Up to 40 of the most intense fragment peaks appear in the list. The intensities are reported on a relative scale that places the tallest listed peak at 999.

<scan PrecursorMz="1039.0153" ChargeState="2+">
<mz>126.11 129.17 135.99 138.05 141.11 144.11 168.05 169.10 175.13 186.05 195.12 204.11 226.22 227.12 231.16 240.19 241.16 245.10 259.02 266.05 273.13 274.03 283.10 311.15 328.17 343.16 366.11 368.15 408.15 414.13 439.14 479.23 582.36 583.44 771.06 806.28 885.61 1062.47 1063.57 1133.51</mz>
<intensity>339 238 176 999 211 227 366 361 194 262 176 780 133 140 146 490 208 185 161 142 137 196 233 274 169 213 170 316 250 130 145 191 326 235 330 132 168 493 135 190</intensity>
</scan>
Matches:
#1 APAAQPPAAAAPSAVGS(+79.97)PAAAPR, probability 0.98
Calculated mass: 2076.0154 Da; From protein: Coiled-coil-helix-coiled-coil-helix domain-containing protein 2 (Chchd2, Q9D1L0); Residues: 29-51; Neutral mass: 2076.016 Da
Assigned peaks: a(2) (141.11); y(1) (175.13); b(3) (240.19); a(4) (283.10); b(4) (311.15); y(3) (343.16); y(4) (414.13); b(5) (439.14); y(6) (582.36); y(18)-H3PO4++ (771.06); y(8) (806.28); y(12)-H3PO4 (1062.47); y(13)-H3PO4 (1133.51)

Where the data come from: The sample comes from Mus musculus. MS instrument: Orbitrap Fusion Lumos. The fragment scans are low resolution (about ±0.5 m/z).